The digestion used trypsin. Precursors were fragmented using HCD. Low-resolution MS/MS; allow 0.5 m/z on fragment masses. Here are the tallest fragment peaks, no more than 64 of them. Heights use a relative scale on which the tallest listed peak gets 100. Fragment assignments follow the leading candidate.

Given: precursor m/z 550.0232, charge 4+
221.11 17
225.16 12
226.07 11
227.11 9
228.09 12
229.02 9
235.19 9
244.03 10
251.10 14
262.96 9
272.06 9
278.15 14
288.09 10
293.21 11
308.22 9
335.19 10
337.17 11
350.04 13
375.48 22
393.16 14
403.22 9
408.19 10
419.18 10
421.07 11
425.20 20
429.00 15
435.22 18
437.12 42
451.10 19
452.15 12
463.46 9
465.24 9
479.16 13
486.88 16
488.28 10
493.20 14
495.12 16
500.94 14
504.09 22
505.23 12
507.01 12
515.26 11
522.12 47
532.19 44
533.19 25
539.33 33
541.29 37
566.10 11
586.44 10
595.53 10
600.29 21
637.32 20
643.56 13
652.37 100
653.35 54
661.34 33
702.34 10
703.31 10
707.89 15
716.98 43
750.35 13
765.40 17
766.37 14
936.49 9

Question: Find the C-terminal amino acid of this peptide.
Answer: Lysine (K)

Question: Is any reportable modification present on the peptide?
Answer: No, there is none to report.

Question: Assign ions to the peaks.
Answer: y(2) 278.15, y(3) 425.20, y(4) 539.33, y(5) 652.37, y(6) 765.40, y(16)+++ 661.34, b(10)++ 595.53, b(12)++ 716.98, b(7)++ or y(3)-NH3 408.19, y(5) 13C 653.35

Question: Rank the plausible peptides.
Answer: TNGKREETWSDQILNFMK
Reliability: near certain